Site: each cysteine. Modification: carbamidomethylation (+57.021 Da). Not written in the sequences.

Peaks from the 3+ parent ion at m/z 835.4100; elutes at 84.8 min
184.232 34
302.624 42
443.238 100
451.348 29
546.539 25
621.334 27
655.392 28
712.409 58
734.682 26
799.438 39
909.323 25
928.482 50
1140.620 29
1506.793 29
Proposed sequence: GAAGAWMFNGCLQVLESGLVPGNR
Assignment confidence: 90%
Competing matches: n/a
Modified residues: only the fixed ones
Elemental formula: C109H170N32O32S2
Precursor mass error: -0.7 ppm
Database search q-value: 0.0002
Protein: Fatty acid synthase subunit alpha (ASPBRDRAFT_205359, A0A1L9UUG5)
Protein positions: 1565-1588
Protein's organism: Aspergillus brasiliensis
Interpreted peaks: 443.238 -> y4; 655.392 -> y6; 712.409 -> y7; 799.438 -> y8; 928.482 -> y9; 1140.620 -> y11

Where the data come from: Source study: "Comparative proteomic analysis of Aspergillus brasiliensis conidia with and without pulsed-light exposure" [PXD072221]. Taxon: Aspergillus brasiliensis CBS 101740. Sample conditions: strain: CBS 101740; material: conidia; treatment: untreated control; dose: 0 J/cm2. The peptides result from digestion with trypsin. Instrument = Q Exactive HF.